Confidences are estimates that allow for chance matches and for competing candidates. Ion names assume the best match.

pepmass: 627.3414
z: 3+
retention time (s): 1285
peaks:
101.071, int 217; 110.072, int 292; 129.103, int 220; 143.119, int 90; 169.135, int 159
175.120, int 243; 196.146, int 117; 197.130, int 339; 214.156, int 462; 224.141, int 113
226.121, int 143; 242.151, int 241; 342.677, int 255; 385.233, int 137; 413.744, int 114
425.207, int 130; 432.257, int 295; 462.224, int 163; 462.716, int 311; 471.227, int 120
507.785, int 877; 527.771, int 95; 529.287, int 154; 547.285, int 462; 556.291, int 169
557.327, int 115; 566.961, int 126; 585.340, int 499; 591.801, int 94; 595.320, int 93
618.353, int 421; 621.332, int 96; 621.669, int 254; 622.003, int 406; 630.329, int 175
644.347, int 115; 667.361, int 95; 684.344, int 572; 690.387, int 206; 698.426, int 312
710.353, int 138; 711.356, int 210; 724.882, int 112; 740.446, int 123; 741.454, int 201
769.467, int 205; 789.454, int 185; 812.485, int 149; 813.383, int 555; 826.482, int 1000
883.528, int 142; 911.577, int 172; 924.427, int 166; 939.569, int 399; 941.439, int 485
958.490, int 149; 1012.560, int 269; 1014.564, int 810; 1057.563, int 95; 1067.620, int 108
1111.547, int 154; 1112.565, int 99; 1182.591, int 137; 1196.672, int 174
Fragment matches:
m/z 826.482: b8
m/z 684.344: y6
m/z 813.383: y7
m/z 585.340: b5
m/z 941.439: y8
m/z 214.156: int IQ-CO
m/z 547.285: y5
m/z 622.003: precursor-NH3(3+) iso1
m/z 939.569: b9
m/z 698.426: b6
m/z 462.716: y8-NH3(2+)
m/z 432.257: y4
m/z 110.072: immonium H
m/z 342.677: y6(2+)
m/z 621.669: precursor-NH3(3+)
m/z 175.120: y1
m/z 242.151: int IQ
m/z 101.071: immonium Q
m/z 769.467: b7
m/z 1196.672: b11
m/z 911.577: a9
m/z 924.427: y8-NH3
m/z 462.224: y8-H2O(2+)
m/z 1111.547: y10
m/z 1182.591: y11
m/z 385.233: b7(2+)
m/z 471.227: y8(2+)
m/z 413.744: b8(2+)
m/z 724.882: b13(2+)
m/z 1067.620: b10
m/z 621.332: precursor-H2O(3+)
m/z 667.361: b12(2+)
m/z 527.771: y9(2+)
m/z 591.801: y11(2+)
Proposed peptide: RVETVIAGIQEHDSVAR
Confidence in the match: almost certain, 99%
Theoretical neutral mass: 1878.9912 Da | Matched intensity: 60% | Bond coverage: 10 of 16 | Protein: Mercuric reductase (C3Y92_04515, A0A4P6HHE5) | Protein positions: 90-106 | Measured neutral mass: 1879.002 Da | Stretches of unproven order: R1-V5, S14-A16

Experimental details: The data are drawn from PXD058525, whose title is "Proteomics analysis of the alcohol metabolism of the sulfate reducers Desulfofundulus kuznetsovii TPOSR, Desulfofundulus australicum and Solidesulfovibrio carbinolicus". Sample conditions: material: cells; genotype: wild type; treatment: electron donor: methanol; dose: 20 mM; medium: sulfate basal medium with cobalt and vitamin B12; time: mid-exponential phase. Protease for the digest: trypsin. The instrument was Orbitrap Exploris 480, and the fragmentation method was HCD.